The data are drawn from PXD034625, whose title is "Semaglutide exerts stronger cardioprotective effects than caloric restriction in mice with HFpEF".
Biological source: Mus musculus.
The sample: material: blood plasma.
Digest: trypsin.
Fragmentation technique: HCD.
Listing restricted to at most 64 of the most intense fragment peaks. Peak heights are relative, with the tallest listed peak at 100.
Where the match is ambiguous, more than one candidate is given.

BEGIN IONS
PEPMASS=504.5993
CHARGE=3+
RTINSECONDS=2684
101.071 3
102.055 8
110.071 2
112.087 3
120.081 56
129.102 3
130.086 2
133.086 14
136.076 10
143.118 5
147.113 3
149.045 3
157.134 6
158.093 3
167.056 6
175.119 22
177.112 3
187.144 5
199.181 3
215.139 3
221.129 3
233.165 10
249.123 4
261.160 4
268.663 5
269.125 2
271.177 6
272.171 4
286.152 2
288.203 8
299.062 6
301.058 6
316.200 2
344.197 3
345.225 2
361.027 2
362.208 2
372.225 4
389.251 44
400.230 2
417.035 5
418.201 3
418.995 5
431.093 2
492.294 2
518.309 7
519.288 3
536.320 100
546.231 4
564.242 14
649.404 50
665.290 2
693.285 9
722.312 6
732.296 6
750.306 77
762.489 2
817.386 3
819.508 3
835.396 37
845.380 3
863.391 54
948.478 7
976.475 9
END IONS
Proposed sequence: ERYDEGLLFTIR
Confidence: 99%
Modified residues: none | Molecular formula: C68H106N18O21 | Monoisotopic mass: 1510.7780 Da | Bonds covered: 9 of 11 | Neutral mass: 1510.776 Da | Residues whose order the peaks leave open: E1-R2, Y3-D4
Peak assignments:
| m/z | ion |
|---|---|
| 102.055 | a1 |
| 112.087 | imm. R-NH3 |
| 120.081 | imm. F |
| 136.076 | imm. Y |
| 158.093 | y1-NH3 |
| 175.119 | y1 |
| 187.144 | TI-CO internal |
| 215.139 | TI internal |
| 221.129 | FT-CO internal |
| 233.165 | LF-CO internal |
| 249.123 | FT internal |
| 261.160 | LF internal |
| 268.663 | y4++ |
| 269.125 | b2-NH3 |
| 271.177 | y2-NH3 |
| 286.152 | b2 |
| 288.203 | y2 |
| 316.200 | y5-H2O++ |
| 344.197 | LFT-H2O internal |
| 362.208 | LFT internal |
| 372.225 | y3-NH3 |
| 389.251 | y3 |
| 518.309 | y4-H2O |
| 519.288 | y4-NH3 |
| 536.320 | y4 |
| 546.231 | b4-H2O |
| 564.242 | b4 |
| 649.404 | y5 |
| 665.290 | a5 |
| 693.285 | b5 |
| 722.312 | a6 |
| 732.296 | b6-H2O |
| 750.306 | b6 |
| 762.489 | y6 |
| 819.508 | y7 |
| 835.396 | a7 |
| 845.380 | b7-H2O |
| 863.391 | b7 |
| 948.478 | a8 |
| 976.475 | b8 |